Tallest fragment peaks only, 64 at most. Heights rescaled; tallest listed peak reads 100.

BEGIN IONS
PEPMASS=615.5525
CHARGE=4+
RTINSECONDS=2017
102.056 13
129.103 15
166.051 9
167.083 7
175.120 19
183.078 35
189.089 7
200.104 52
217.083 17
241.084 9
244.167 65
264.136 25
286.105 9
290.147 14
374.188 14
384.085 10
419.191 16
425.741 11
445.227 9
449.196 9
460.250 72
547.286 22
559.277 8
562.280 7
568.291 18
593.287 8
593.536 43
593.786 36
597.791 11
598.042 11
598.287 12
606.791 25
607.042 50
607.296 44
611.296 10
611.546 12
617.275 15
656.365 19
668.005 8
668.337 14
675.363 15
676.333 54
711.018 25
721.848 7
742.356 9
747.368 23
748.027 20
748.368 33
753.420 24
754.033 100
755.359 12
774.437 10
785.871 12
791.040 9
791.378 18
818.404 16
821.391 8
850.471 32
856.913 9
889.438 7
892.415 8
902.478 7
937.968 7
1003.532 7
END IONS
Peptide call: AQEEQAKRLEEEEAAAEKEDR (very high, 99%)
Elemental formula: C99H163N31O42 | Precursor mass error: +9.6 ppm | Intensity explained: 40% | From protein: 28S rRNA (uridine-N(3))-methyltransferase (SPOUT1, Q5T280) | Position in protein: 49-69 | Order taken from the database: Q5-E13
Matched peaks: 175.120 y1; 290.147 y2; 419.191 y3; 547.286 y4; 676.333 y5; 747.368 y6; 374.188 y6++; 818.404 y7; 889.438 y8; 445.227 y8++; 668.005 y17+++; 711.018 y18+++; 754.033 y19+++; 597.791 y20++++; 200.104 b2; 785.871 b13++; 821.391 b14++; 856.913 b15++; 183.078 b2-NH3; 611.296 parent-NH3++++; 102.056 imm(E); 598.042 y20++++ isotope; 611.546 parent-NH3++++ isotope; 668.337 y17+++ isotope

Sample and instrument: This sample is of Homo sapiens origin. Experimental condition: extract: whole proteome; method: triplex SILAC (light/medium/heavy), basic reversed-phase fractionation, Q Exactive; silac mix: light DMSO, medium lenalidomide 1 uM, heavy lenalidomide 10 uM; fraction: A. The protease used was trypsin. Ion dissociation was performed by HCD.